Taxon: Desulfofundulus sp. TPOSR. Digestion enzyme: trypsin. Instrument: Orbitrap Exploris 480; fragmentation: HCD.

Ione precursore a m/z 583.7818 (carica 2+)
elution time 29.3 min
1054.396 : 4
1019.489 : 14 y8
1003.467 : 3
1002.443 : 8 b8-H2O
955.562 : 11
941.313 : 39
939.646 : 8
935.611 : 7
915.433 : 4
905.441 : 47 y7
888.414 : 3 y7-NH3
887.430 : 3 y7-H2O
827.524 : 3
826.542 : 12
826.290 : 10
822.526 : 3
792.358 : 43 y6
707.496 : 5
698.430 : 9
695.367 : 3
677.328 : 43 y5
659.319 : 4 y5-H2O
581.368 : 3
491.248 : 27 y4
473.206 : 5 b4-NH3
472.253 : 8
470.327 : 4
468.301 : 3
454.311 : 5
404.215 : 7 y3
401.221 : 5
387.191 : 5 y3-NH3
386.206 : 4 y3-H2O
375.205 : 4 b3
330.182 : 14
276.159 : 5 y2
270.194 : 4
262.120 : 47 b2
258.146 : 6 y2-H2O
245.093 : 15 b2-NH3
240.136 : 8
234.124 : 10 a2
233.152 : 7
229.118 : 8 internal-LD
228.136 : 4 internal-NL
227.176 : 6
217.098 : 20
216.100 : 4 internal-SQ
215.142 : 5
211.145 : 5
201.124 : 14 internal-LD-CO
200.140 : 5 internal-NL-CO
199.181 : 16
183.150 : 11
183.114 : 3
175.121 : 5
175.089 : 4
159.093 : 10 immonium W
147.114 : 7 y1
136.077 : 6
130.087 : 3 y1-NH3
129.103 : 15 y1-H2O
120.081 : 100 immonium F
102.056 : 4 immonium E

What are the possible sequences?
1. FNLDWSQEK [almost certain, 99%]

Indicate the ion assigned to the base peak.
m/z 120.081 corresponds to immonium F, i.e. the immonium ion of phenylalanine.

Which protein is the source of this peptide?
Heterodisulfide reductase subunit B (SAMN02745219_03087, A0A1M6L8S5, Desulfofundulus thermosubterraneus), residues 232 to 240.

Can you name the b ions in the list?
b2 and b3.

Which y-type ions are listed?
y1, y2, y3, y4, y5, y6, y7 and y8.